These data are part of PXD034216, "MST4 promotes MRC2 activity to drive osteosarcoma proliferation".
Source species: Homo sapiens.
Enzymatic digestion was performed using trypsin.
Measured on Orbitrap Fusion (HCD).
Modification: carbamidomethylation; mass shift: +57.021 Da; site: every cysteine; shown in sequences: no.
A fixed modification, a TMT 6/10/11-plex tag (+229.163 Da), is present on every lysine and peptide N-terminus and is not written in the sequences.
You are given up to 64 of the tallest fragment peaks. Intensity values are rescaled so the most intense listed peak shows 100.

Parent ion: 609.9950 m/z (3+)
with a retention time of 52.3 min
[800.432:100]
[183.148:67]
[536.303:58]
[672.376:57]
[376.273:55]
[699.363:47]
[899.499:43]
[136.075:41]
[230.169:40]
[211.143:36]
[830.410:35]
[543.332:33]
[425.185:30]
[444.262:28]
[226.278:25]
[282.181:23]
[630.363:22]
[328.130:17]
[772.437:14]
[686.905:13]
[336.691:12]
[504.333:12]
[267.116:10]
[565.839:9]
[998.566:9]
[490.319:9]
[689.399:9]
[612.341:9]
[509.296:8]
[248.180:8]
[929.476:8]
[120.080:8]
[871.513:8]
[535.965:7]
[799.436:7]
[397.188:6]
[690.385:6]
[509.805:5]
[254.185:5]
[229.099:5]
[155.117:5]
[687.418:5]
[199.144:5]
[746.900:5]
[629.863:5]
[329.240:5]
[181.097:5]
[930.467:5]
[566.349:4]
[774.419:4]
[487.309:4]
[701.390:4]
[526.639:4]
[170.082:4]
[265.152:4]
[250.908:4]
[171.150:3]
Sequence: VDVEQVVMYCK - 99%
Mods: only the fixed ones; Monoisotopic mass: 1826.9676 Da; Error: -2.4 ppm; Matched intensity: 57%; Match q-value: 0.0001; Source protein: Mitotic checkpoint serine/threonine-protein kinase BUB1 (BUB1, O43683); Neutral mass: 1826.963 Da; Order not fixed by the main ion series: none
Labelled peaks: 136.08 immonium Y; 171.15 VV-CO internal; 199.14 VV internal; 230.17 tag ion; 329.24 b1; 376.27 y1; 444.26 b2; 536.30 y2; 543.33 b3; 672.38 b4; 699.36 y3; 772.44 a5; 800.43 b5; 830.41 y4; 899.50 b6; 929.48 y5; 998.57 b7